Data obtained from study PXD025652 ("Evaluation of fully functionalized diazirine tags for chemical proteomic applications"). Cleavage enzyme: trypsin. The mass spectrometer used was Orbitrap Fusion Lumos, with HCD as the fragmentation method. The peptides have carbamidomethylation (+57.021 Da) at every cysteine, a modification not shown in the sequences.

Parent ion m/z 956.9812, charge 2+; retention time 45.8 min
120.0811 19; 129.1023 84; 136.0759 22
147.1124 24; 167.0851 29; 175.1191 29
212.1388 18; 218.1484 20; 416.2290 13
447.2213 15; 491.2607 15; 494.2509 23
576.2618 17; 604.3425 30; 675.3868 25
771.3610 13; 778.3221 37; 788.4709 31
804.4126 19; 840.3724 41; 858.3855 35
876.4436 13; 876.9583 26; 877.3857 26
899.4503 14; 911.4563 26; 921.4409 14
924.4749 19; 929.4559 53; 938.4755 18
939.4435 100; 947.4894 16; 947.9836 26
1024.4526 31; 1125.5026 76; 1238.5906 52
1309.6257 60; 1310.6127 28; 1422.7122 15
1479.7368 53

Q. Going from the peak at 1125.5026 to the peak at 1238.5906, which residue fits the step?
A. The gap comes to 113.0880. The residue that fits is leucine or isoleucine (L/I), residue mass 113.0841.

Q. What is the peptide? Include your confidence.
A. FGTKGLAITFVSDENDAK, probability 99%

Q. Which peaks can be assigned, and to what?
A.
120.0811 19 imm F; 129.1023 84 y1-H2O; 136.0759 22 ?
147.1124 24 y1; 167.0851 29 ?; 175.1191 29 ?
212.1388 18 ?; 218.1484 20 y2; 416.2290 13 b4-H2O
447.2213 15 y4; 491.2607 15 b5; 494.2509 23 ?
576.2618 17 y5; 604.3425 30 b6; 675.3868 25 b7
771.3610 13 ?; 778.3221 37 y7; 788.4709 31 b8
804.4126 19 y15(2+); 840.3724 41 ?; 858.3855 35 ?
876.4436 13 ?; 876.9583 26 ?; 877.3857 26 y8
899.4503 14 ?; 911.4563 26 ?; 921.4409 14 ?
924.4749 19 ?; 929.4559 53 ?; 938.4755 18 ?
939.4435 100 ?; 947.4894 16 ?; 947.9836 26 precursor-H2O(2+)
1024.4526 31 y9; 1125.5026 76 y10; 1238.5906 52 y11
1309.6257 60 y12; 1310.6127 28 ?; 1422.7122 15 y13
1479.7368 53 y14

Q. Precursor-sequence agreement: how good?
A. Calculated m/z 956.9862 implies an error of -5.2 ppm.

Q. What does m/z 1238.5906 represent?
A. The m/z 1238.5906 peak is y11, meaning the last 11 residues (ITFVSDENDAK), charge 1+.